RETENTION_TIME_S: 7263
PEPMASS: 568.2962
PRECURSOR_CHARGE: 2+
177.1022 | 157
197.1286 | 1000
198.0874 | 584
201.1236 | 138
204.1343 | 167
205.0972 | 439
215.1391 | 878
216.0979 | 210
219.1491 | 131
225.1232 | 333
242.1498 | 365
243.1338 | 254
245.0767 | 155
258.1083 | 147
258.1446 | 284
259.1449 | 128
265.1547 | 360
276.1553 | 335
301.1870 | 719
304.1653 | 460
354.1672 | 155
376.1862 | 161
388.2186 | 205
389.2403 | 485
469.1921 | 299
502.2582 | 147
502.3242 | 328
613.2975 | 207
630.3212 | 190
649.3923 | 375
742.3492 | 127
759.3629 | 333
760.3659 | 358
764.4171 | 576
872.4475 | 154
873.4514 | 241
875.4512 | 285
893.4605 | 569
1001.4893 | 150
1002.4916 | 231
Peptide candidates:
1. ELEDFLLEK | 0.99
Mods: none | Molecular formula: C52H82N10O18 | Protein's organism: Aquifex aeolicus | Stretches of unproven order: E1-L2, E8-K9
Fragment ions:
215.14	a2
225.12	b2-H2O
243.13	b2
245.08	internal-ED
258.14	y2-H2O
276.16	y2
354.17	b3-H2O
376.19	internal-DFL
389.24	y3
469.19	b4-H2O
502.32	y4
649.39	y5
764.42	y6
875.45	y7-H2O
893.46	y7
Probably mixed in: GSALGALQELEQNSPGK [z=3] - y2 204.13, b3 216.10, y3 301.19, y4 388.22, y5 502.26, y6 630.32, y7 759.36, y8 872.45, y9 1001.49

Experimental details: Source species: Aquifex aeolicus. Sample details: strain: VF5; material: cells; medium: SME mineral medium with thiosulfate under H2/CO2; time: late exponential phase; extract: total protein extract (5% SDS), S-Trap digestion. The protease here was trypsin. Peptides were fragmented with HCD and the spectra were recorded on Q Exactive.